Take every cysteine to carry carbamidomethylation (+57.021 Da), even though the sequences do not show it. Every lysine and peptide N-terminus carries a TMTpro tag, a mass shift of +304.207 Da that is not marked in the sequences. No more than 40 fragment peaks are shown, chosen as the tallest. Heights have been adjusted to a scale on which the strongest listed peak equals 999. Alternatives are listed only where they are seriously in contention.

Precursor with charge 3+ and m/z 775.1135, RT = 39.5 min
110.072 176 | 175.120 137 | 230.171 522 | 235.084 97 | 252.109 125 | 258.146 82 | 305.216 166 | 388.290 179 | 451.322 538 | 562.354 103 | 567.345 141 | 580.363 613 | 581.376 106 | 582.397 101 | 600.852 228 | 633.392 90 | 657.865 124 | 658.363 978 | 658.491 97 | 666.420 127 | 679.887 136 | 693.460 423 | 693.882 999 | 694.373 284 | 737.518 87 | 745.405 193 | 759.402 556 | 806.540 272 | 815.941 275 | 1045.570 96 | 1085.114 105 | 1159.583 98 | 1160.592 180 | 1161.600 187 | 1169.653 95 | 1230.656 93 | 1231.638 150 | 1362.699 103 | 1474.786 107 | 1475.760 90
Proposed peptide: KSFNDDAMLIEK
Probability correct: 0.99
Close rivals: none
Mods: only the fixed ones
Elemental formula: C85[13C]21H174N18[15N]6O30S
Calculated mass: 2322.3075 Da
Mass error: +4.8 ppm
Backbone bonds with an ion: 8 of 11
From protein: Methylcrotonoyl-CoA carboxylase subunit alpha, mitochondrial (Mccc1, Q99MR8)
Position in protein: 233-244
Organism: Mus musculus
Observed mass: 2322.319 Da
Residues the ladder does not order: S2-D5
Peak annotations: 693.882 = b7^2+, 658.363 = b6^2+, 580.363 = y2, 759.402 = b8^2+, 451.322 = y1, 815.941 = b9^2+, 806.540 = y4, 600.852 = b5^2+, 305.216 = whole tag, 562.354 = y2-H2O, 737.518 = b1

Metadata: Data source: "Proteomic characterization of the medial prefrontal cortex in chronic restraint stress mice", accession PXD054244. This sample is of Mus musculus origin. Sample conditions: material: medial prefrontal cortex. Protease for the digest: trypsin. Mass spectrometer: Orbitrap Fusion Lumos.